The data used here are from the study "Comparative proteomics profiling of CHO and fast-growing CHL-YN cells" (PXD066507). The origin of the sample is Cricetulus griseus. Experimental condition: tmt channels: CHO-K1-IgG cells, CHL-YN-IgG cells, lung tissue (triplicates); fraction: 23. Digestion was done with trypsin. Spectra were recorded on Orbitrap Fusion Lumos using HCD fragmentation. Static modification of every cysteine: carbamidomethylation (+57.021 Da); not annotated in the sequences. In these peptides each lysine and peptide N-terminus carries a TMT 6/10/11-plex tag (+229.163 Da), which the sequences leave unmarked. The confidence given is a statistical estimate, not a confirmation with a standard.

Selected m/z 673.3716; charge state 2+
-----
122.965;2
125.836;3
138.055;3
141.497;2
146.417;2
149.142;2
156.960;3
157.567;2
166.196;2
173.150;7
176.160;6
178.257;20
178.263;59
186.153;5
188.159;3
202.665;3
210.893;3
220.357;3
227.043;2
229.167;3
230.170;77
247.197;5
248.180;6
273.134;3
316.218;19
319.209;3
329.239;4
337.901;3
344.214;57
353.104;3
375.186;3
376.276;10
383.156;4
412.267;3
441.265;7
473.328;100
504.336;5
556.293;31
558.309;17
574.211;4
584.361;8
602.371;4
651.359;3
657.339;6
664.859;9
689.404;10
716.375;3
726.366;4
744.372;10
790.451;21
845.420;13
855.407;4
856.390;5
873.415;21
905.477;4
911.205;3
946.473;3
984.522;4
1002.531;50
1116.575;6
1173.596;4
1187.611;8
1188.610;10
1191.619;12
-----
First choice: NPN(deam)TSEPK (confidence 99%)
PTMs: deamidation on N3; Chemical formula: C52[13C]8H98N12[15N]2O20; Calculated mass: 1344.7291 Da; Explained intensity: 66%; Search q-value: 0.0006; Measured neutral mass: 1344.729 Da; Residues whose order the peaks leave open: none
Matched peaks: 230.170 whole tag; 316.218 a1; 344.214 b1; 376.276 y1; 441.265 b2; 473.328 y2; 556.293 b3; 584.361 y3-H2O; 602.371 y3; 657.339 b4; 664.859 parent-NH3 2+; 689.404 y4; 716.375 a5; 726.366 b5-H2O; 744.372 b5; 790.451 y5; 845.420 a6; 855.407 b6-H2O; 856.390 b6-NH3; 873.415 b6; 905.477 y6; 984.522 y7-H2O; 1002.531 y7